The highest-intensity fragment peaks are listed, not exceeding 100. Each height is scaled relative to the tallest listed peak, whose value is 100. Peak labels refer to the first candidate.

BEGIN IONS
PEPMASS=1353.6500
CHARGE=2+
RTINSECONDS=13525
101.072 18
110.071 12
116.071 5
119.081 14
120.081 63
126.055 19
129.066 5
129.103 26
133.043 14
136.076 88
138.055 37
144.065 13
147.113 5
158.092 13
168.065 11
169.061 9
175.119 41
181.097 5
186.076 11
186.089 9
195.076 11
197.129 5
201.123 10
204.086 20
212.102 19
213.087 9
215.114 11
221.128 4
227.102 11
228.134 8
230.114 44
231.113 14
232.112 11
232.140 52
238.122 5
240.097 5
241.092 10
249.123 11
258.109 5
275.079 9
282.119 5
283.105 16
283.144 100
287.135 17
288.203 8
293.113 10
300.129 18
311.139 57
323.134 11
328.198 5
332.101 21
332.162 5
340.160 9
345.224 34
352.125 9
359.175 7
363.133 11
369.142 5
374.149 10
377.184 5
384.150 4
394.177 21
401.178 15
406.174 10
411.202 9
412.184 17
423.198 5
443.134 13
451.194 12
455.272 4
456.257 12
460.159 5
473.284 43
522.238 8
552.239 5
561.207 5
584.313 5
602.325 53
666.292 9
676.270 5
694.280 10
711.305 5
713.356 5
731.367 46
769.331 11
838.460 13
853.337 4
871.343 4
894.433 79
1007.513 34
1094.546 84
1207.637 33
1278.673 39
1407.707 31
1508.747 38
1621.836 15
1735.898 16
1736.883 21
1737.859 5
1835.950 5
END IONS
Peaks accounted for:
m/z 283.144: a(2)
m/z 136.076: immonium Y
m/z 1094.546: y(9)
m/z 894.433: y(7)
m/z 120.081: immonium F
m/z 311.139: b(2)
m/z 602.325: y(5)
m/z 232.140: y(2)
m/z 731.367: y(6)
m/z 230.114: internal TQ
m/z 473.284: y(4)
m/z 175.119: y(1)
m/z 1278.673: y(11)
m/z 1508.747: y(13)
m/z 1007.513: y(8)
m/z 345.224: y(3)
m/z 1207.637: y(10)
m/z 1407.707: y(12)
m/z 394.177: b(3)-H2O
m/z 332.101: internal GNC[Carbamidomethyl]
m/z 212.102: internal TQ-H2O
m/z 101.072: immonium Q
m/z 300.129: internal QGN
m/z 287.135: internal TQG
m/z 412.184: b(3)
m/z 1735.898: y(15)
m/z 1621.836: y(14)
m/z 401.178: internal TQGN
m/z 133.043: immonium C(cam)
m/z 231.113: internal FT-H2O
m/z 158.092: y(1)-NH3
m/z 456.257: y(4)-NH3
m/z 215.114: y(2)-NH3
m/z 249.123: internal FT
m/z 694.280: b(6)-NH3
m/z 374.149: internal NC[Carbamidomethyl]V
m/z 293.113: internal YE
m/z 201.123: internal LS
m/z 275.079: internal NC[Carbamidomethyl]
m/z 186.089: internal QG
m/z 228.134: internal NL
m/z 522.238: b(4)-H2O
m/z 460.159: internal QGNC[Carbamidomethyl]
m/z 328.198: y(3)-NH3
m/z 584.313: y(5)-H2O
m/z 240.097: internal EQ-H2O
m/z 258.109: internal EQ
m/z 711.305: b(6)
m/z 713.356: y(6)-H2O
m/z 377.184: internal FTQ
m/z 871.343: b(7)
m/z 853.337: b(7)-H2O
m/z 221.128: internal FT-CO
m/z 455.272: y(4)-H2O
Sequence: YFTQGNC[Carbamidomethyl]VNLTEALSLYEEQLGR selected as M+1
Assignment confidence: fairly confident, 90%
Other candidates: n/a
Molecular formula: C118H181N31O40S
Monoisotopic mass: 2704.2803 Da
Bonds covered: 19 of 22
From protein: Spermine synthase (SMS, P52788)
Residues: 312-334
Taxon: Homo sapiens
Measured neutral mass: 2705.285 Da (M+1 peak)
Order not fixed by the main ion series: Y1-F2, Q4-N6

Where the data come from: The sample was taken from Homo sapiens. Conditions of this sample: strain: HUVEC (primary human umbilical vein endothelial cells); material: endothelial cells; extract: cytoplasmic protein fraction; treatment: untreated control; method: Q Exactive, data-dependent acquisition, label-free. Digest: trypsin. MS2 fragmentation method: HCD.